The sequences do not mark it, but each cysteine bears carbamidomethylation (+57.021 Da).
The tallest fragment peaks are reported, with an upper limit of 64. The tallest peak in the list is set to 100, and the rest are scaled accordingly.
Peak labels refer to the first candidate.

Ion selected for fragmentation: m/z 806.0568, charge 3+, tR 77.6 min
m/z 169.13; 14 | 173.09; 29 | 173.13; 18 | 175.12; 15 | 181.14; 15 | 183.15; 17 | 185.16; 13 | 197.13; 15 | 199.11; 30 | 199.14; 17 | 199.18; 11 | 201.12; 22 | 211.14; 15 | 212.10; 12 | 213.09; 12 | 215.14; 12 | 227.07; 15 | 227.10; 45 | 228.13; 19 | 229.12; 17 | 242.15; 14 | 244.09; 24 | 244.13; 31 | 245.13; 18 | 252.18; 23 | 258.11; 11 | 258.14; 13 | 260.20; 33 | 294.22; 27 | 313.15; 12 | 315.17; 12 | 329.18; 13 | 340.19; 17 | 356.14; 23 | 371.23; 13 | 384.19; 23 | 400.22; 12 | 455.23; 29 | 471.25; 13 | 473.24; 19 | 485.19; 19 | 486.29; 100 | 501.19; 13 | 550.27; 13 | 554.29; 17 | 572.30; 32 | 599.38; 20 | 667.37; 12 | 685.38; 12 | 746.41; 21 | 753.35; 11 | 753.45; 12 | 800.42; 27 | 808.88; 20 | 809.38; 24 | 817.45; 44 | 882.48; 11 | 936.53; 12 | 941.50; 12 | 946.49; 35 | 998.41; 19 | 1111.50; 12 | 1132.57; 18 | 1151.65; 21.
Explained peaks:
- 173.09: b2+
- 183.15: internal-LP-CO
- 199.11: internal-PE-CO
- 201.12: internal-LD-CO
- 211.14: internal-LP
- 213.09: internal-DP
- 227.10: internal-PE
- 229.12: internal-LD
- 244.13: b3+
- 258.14: internal-SAV
- 260.20: y2+
- 315.17: b4+
- 329.18: internal-ASAV
- 340.19: internal-LPE
- 356.14: internal-PEE
- 371.23: y3-H2O+
- 384.19: b5-H2O+
- 400.22: y7-H2O++
- 455.23: b6-H2O+
- 473.24: b6+
- 485.19: internal-PEEE
- 486.29: y4+
- 554.29: b7-H2O+
- 572.30: b7+
- 599.38: y5+
- 667.37: b8-H2O+
- 685.38: b8+
- 746.41: y6+
- 753.45: y7-CH4SO+
- 800.42: b9+
- 808.88: y13++
- 809.38: y13++ iso1
- 817.45: y7+
- 946.49: y8+
- 1132.57: y9+
Top hit: TAAASAVLDPEEEWEAM[Oxidation]LPELK [99%]
Molecular formula: C106H166N24O38S | Theoretical neutral mass: 2415.1516 Da | Precursor mass error: -1.2 ppm | Intensity explained: 65% | Backbone bonds with an ion: 14 of 21 | From protein: Condensin complex subunit 1 (NCAPD2, Q15021) | Position in protein: 466-487 | Organism: Homo sapiens | Measured neutral mass: 2415.149 Da | Order not shown by the fragments: T1-A2, S5-A6, P10-E13, P19-E20, L21-K22

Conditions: The specimen is from Homo sapiens. Digestion protease: trypsin. Precursor fragmentation: HCD.